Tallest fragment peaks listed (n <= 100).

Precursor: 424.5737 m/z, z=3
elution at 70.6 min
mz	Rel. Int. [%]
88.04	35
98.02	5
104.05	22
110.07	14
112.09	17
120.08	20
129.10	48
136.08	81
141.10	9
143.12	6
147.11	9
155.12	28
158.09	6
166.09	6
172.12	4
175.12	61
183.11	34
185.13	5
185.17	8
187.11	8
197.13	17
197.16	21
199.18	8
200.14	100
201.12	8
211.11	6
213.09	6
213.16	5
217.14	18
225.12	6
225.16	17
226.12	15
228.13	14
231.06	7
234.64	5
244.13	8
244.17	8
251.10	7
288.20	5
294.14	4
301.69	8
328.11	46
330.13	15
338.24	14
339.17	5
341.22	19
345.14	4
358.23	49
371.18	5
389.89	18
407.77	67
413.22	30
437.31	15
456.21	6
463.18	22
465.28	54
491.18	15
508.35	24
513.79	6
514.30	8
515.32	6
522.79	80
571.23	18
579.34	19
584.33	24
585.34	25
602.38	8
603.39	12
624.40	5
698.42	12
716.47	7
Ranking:
* NLDDVLASLRR | 0.99
Matched intensity: 43%; Backbone bonds with an ion: 7 of 10; Precursor neutral mass: 1270.699 Da; Residues the ladder does not order: A7-R10
Fragment assignments: 88.04 [imm D]; 112.09 [imm R-NH3]; 158.09 [y(1)-NH3]; 175.12 [y(1)]; 200.14 [a(2)]; 211.11 [b(2)-NH3]; 228.13 [b(2)]; 301.69 [y(5)++]; 330.13 [internal DDV]; 358.23 [y(6)++]; 407.77 [y(7)++]; 465.28 [y(8)++]; 513.79 [y(9)-H2O++]; 514.30 [y(4)-NH3]; 522.79 [y(9)++]; 579.34 [y(10)++]; 585.34 [y(5)-NH3]; 602.38 [y(5)]

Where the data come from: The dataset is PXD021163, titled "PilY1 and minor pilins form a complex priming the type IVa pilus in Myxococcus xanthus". In terms of species, the sample is from Myxococcus xanthus DK 1622. For digestion, trypsin was used. Instrument: Q Exactive.